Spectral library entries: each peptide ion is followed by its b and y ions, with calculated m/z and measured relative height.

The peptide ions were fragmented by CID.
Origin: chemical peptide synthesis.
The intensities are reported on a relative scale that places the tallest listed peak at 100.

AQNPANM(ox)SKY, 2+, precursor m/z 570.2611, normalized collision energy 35
182.081;3.80 <y1>
200.103;39.79 <b2>
310.176;5.58 <y2>
314.146;32.47 <b3>
365.165;0.03 <y6 2+>
397.208;9.45 <y3>
411.199;0.76 <b4>
413.692;2.39 <y7 2+>
470.713;40.94 <y8 2+>
479.724;18.43 <b9 2+>
482.236;11.88 <b5>
534.743;4.91 <y9 2+>
544.244;10.08 <y4>
596.279;5.28 <b6>
658.286;13.82 <y5>
729.324;3.71 <y6>
743.314;9.06 <b7>
826.376;100.00 <y7>
830.346;10.02 <b8>
940.419;82.03 <y8>
958.441;4.33 <b9>

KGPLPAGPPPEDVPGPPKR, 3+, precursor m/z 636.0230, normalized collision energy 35
186.124;0.55 <b2>
247.160;0.74 <b5 2+>
249.163;4.86 <y4 2+>
277.674;2.04 <y5 2+>
282.679;0.74 <b6 2+>
283.176;0.09 <b3>
303.214;1.02 <y2>
311.190;0.84 <b7 2+>
326.200;41.99 <y6 2+>
359.716;4.31 <b8 2+>
375.735;14.31 <y7 2+>
396.261;14.16 <b4>
400.267;4.24 <y3>
408.242;5.53 <b9 2+>
433.248;2.37 <y8 2+>
456.769;3.73 <b10 2+>
493.313;2.89 <b5>
497.319;8.73 <y4>
521.290;4.88 <b11 2+>
546.296;11.00 <y10 2+>
554.341;18.70 <y5>
564.350;8.87 <b6>
578.803;47.71 <b12 2+>
594.822;12.01 <y11 2+>
621.372;20.87 <b7>
628.338;8.78 <b13 2+>
643.349;2.90 <y12 2+>
651.394;100.00 <y6>
671.859;4.83 <y13 2+>
705.375;1.20 <b15 2+>
707.378;2.10 <y14 2+>
718.425;7.79 <b8>
750.462;4.70 <y7>
755.904;21.22 <y15 2+>
802.428;1.81 <b17 2+>
812.446;1.10 <y16 2+>
815.477;4.38 <b9>
865.489;12.15 <y8>
866.475;10.88 <b18 2+>
889.483;38.04 <y18 2+>
912.530;0.83 <b10>
994.532;2.39 <y9>
1041.573;4.18 <b11>
1091.584;5.24 <y10>
1156.600;13.82 <b12>
1188.637;1.63 <y11>
1255.668;17.14 <b13>
1342.711;0.08 <y13>
1409.742;0.14 <b15>
1603.848;0.11 <b17>

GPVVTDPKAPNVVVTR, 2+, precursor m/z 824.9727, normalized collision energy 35
254.150;2.03 <b3>
276.167;0.37 <y2>
353.218;3.00 <b4>
375.235;0.89 <y3>
428.256;0.11 <y8 2+>
433.243;0.04 <b9 2+>
454.266;1.44 <b5>
474.303;1.61 <y4>
492.303;0.81 <y9 2+>
538.790;0.03 <b11 2+>
540.830;15.66 <y10 2+>
569.293;11.73 <b6>
573.372;0.48 <y5>
588.325;0.32 <b12 2+>
598.343;0.67 <y11 2+>
637.859;0.35 <b13 2+>
648.867;3.95 <y12 2+>
666.346;0.22 <b7>
687.393;0.55 <b14 2+>
687.415;0.55 <y6>
698.401;10.62 <y13 2+>
737.917;0.14 <b15 2+>
747.936;1.67 <y14 2+>
784.468;22.41 <y7>
794.441;1.08 <b8>
796.462;0.46 <y15 2+>
855.505;14.87 <y8>
865.478;5.06 <b9>
962.531;0.05 <b10>
983.600;2.69 <y9>
1076.573;0.21 <b11>
1080.652;100.00 <y10>
1175.642;1.20 <b12>
1195.679;9.13 <y11>
1274.710;1.09 <b13>
1296.727;10.30 <y12>
1373.779;0.78 <b14>
1395.795;1.75 <y13>
1474.826;0.74 <b15>
1494.864;0.57 <y14>

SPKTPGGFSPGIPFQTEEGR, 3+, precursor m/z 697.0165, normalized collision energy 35
232.140;1.27 <y2>
256.147;0.21 <b5 2+>
296.140;0.04 <y5 2+>
313.169;1.14 <b7 2+>
313.187;1.14 <b3>
360.170;0.58 <y6 2+>
361.183;1.75 <y3>
386.703;0.58 <b8 2+>
414.235;2.64 <b4>
430.219;4.20 <b9 2+>
433.704;0.29 <y7 2+>
478.745;1.23 <b10 2+>
482.230;75.49 <y8 2+>
490.226;2.65 <y4>
507.256;3.48 <b11 2+>
511.287;0.97 <b5>
538.772;3.44 <y9 2+>
563.798;50.68 <b12 2+>
567.283;0.28 <y10 2+>
568.309;0.55 <b6>
591.273;5.20 <y5>
612.325;2.20 <b13 2+>
615.809;34.45 <y11 2+>
625.330;0.93 <b7>
659.325;8.29 <y12 2+>
685.859;2.60 <b14 2+>
719.332;5.07 <y6>
732.859;0.45 <y13 2+>
749.888;3.19 <b15 2+>
761.370;0.25 <y14 2+>
772.399;5.79 <b8>
789.881;0.04 <y15 2+>
800.412;3.30 <b16 2+>
838.407;1.96 <y16 2+>
859.431;22.94 <b9>
866.400;5.11 <y7>
888.931;0.83 <y17 2+>
929.455;3.73 <b18 2+>
952.979;0.53 <y18 2+>
956.484;0.13 <b10>
957.965;0.67 <b19 2+>
963.453;100.00 <y8>
1001.505;0.07 <y19 2+>
1013.505;3.99 <b11>
1076.537;0.94 <y9>
1126.589;22.96 <b12>
1133.559;1.86 <y10>
1230.611;4.05 <y11>
1317.643;0.23 <y12>
1370.710;0.08 <b14>
1599.817;0.03 <b16>

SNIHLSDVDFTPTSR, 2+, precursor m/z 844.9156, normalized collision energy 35
262.151;0.61 <y2>
315.166;0.98 <b3>
363.199;0.48 <y3>
384.188;0.24 <b7 2+>
412.201;0.01 <y7 2+>
452.225;22.99 <b4>
460.251;27.51 <y4>
491.235;0.13 <b9 2+>
519.249;1.39 <y9 2+>
561.299;18.27 <y5>
562.765;4.66 <y10 2+>
564.770;0.56 <b10 2+>
565.309;37.40 <b5>
615.293;0.15 <b11 2+>
652.341;9.86 <b6>
687.836;36.23 <y12 2+>
708.367;39.16 <y6>
714.344;0.58 <b13 2+>
744.378;7.65 <y13 2+>
757.860;0.14 <b14 2+>
767.368;20.24 <b7>
801.400;2.07 <y14 2+>
823.394;30.22 <y7>
866.437;14.34 <b8>
922.463;30.83 <y8>
981.464;22.75 <b9>
1037.490;24.34 <y9>
1124.522;100.00 <y10>
1128.532;15.28 <b10>
1229.580;18.15 <b11>
1237.606;51.07 <y11>
1326.632;0.31 <b12>
1374.665;12.04 <y12>
1427.680;0.77 <b13>
1487.749;0.51 <y13>
1514.712;1.05 <b14>